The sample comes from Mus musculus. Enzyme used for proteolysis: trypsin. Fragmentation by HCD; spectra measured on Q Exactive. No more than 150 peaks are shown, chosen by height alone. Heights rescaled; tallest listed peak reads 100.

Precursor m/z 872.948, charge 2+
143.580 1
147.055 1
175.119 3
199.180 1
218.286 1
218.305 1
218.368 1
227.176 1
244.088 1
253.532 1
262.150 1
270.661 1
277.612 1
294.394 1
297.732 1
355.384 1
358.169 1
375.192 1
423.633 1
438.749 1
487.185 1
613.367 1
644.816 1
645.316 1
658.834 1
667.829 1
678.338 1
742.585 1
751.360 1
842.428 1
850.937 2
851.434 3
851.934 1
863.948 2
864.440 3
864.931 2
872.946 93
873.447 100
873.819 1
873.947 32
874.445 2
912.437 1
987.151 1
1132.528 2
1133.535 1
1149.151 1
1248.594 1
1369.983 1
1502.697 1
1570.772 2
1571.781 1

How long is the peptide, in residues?
A total of 15 residues.

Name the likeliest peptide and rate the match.
ILTERGYSFTTTAER
Confidence in the match: 99%

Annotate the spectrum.
prec^2 M+1 = 873.447, prec^2 = 872.946, prec^2 M+2 = 873.947, y1 = 175.119, prec-17^2 = 864.440, prec^2 M+3 = 874.445, y10 = 1132.528, prec-18^2 = 863.948, b14 = 1570.772, y11^2 M+1 = 645.316, y11^2 = 644.816, b14 M+1 = 1571.781, a2 = 199.180, y10 M+1 = 1133.535, y8 = 912.437, b5 = 613.367, y6 = 678.338, b2 = 227.176, y13-17^2 = 751.360, y3 = 375.192, y3-17 = 358.169